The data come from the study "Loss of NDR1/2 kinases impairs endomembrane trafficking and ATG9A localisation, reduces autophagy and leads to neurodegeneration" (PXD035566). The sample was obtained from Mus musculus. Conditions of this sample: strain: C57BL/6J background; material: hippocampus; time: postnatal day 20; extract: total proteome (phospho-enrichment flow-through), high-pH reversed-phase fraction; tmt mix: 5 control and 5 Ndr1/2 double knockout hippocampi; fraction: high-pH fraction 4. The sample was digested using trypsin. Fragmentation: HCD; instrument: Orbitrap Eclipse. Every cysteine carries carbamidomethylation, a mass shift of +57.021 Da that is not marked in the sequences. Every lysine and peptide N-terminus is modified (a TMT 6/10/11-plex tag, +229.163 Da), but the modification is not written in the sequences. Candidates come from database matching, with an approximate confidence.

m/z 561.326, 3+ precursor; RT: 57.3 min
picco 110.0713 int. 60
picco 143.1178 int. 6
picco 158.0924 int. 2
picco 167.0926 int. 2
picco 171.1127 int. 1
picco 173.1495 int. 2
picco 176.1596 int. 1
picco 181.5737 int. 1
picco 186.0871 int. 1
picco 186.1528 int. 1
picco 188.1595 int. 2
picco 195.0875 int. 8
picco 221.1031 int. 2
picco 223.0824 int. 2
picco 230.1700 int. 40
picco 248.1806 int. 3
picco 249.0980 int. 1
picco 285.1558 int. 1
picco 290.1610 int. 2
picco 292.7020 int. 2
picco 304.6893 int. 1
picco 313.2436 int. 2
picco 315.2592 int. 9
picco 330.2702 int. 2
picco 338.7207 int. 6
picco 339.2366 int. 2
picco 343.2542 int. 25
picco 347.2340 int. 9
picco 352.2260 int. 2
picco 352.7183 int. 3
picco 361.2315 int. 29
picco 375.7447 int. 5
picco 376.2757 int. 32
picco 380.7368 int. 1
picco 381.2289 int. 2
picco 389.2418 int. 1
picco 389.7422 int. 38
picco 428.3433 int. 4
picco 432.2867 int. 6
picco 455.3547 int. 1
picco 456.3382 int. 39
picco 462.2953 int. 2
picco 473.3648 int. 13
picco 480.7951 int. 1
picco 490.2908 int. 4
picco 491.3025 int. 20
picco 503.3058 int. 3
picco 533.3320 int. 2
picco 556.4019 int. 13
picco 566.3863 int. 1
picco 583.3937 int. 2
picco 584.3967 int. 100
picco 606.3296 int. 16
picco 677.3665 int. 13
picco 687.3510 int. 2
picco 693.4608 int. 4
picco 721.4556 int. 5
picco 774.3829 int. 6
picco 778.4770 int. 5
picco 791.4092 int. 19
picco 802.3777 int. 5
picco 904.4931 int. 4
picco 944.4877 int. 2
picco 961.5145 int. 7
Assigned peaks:
b3: 584.3967
immonium H: 110.0713
tag ion: 230.1700
b2: 456.3382
b5(2+): 389.7422
y1: 376.2757
b4(2+): 361.2315
b1: 343.2542
y2: 491.3025
y5: 791.4092
y3: 606.3296
a3: 556.4019
y4: 677.3665
a1: 315.2592
int. HG: 195.0875
y7: 961.5145
y5-17: 774.3829
int. GI-28: 143.1178
b5: 778.4770
b4: 721.4556
a2: 428.3433
y6: 904.4931
a4: 693.4608
b7(2+): 503.3058
b4-17(2+): 352.7183
b4-18(2+): 352.2260
int. HG-28: 167.0926
int. NA-28: 158.0924
b5-17(2+): 381.2289
y7-17: 944.4877
int. GIN: 285.1558
int. GI: 171.1127
b3-18: 566.3863
int. NA: 186.0871
b5-18(2+): 380.7368
Possible identities:
#1 LLQHGINADDK	99%
Chemical formula: C68[13C]8H126N18[15N]2O22 | Backbone bonds with an ion: 10 of 10 | Measured neutral mass: 1680.956 Da | Residues whose order the peaks leave open: none